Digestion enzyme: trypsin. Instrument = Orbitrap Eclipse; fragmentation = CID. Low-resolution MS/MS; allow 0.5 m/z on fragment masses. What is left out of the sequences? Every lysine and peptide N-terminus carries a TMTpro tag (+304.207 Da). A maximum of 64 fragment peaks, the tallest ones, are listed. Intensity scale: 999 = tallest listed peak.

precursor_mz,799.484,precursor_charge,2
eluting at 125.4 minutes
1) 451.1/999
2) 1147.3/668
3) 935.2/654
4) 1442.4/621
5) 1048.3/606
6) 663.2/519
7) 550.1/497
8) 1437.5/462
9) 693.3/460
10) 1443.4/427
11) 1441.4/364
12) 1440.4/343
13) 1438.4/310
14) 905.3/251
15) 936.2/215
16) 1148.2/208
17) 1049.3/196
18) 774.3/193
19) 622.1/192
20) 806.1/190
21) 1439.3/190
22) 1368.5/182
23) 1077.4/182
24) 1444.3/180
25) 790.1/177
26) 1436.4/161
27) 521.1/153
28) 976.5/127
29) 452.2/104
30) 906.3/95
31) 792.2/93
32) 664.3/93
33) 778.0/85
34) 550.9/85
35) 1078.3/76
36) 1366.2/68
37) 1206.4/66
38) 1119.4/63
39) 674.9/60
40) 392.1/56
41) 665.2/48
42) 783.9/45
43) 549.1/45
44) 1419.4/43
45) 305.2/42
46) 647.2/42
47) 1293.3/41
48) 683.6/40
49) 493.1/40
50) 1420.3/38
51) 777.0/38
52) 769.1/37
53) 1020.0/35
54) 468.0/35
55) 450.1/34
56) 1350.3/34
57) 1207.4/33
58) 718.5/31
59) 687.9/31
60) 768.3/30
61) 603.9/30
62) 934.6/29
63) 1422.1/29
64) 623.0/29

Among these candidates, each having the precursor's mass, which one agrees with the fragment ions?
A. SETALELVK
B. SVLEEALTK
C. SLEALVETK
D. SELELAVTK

SETALELVK, labeled A.

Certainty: 0.99
Peaks accounted for:
392.1  b1+
451.1  y1+
452.2  y1+ M+1
493.1  a2+
521.1  b2+
550.1  y2+
622.1  b3+
623.0  b3+ M+1
663.2  y3+
664.3  y3+ M+1
774.3  y4-H2O+
790.1  precursor-H2O++
792.2  y4+
806.1  b5+
905.3  y5+
906.3  y5+ M+1
935.2  b6+
936.2  b6+ M+1
976.5  y6+
1048.3  b7+
1049.3  b7+ M+1
1077.4  y7+
1078.3  y7+ M+1
1119.4  a8+
1147.3  b8+
1148.2  b8+ M+1
1206.4  y8+
1207.4  y8+ M+1